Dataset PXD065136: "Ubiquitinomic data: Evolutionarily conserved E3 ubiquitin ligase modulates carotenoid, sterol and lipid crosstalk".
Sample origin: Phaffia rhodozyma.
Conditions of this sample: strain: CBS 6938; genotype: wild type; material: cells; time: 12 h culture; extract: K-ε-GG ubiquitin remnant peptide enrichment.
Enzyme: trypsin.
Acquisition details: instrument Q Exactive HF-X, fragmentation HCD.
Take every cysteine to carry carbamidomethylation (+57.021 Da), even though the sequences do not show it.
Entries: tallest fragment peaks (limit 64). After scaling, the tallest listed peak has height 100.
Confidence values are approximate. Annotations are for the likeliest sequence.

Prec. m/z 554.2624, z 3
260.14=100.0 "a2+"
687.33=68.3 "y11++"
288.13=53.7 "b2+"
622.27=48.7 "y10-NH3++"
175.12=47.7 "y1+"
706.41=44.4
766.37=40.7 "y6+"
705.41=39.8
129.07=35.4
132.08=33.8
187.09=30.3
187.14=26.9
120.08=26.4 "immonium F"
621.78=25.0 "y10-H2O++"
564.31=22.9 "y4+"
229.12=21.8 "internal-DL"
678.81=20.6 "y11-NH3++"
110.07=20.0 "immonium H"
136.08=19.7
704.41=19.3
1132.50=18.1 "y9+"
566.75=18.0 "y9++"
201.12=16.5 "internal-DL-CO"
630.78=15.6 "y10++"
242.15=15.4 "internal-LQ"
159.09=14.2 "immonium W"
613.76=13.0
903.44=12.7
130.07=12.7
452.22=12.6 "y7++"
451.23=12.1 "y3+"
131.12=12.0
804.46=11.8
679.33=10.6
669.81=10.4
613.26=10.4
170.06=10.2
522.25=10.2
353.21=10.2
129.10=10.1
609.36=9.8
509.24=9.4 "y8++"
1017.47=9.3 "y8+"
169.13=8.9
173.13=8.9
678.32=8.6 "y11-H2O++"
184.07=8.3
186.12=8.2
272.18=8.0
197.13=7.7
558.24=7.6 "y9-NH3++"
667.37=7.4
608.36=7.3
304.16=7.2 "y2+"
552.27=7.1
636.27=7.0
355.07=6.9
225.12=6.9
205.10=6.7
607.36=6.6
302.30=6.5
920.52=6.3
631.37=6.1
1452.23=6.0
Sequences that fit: {"TWLQDNHSDLFER": "99%"}
Theoretical neutral mass: 1659.7641 Da
Mass error: +0.7 ppm
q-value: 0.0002
Source protein: Translation machinery-associated protein 22 (A0A0F7SNQ5)
Protein positions: 42-54
Measured neutral mass: 1659.765 Da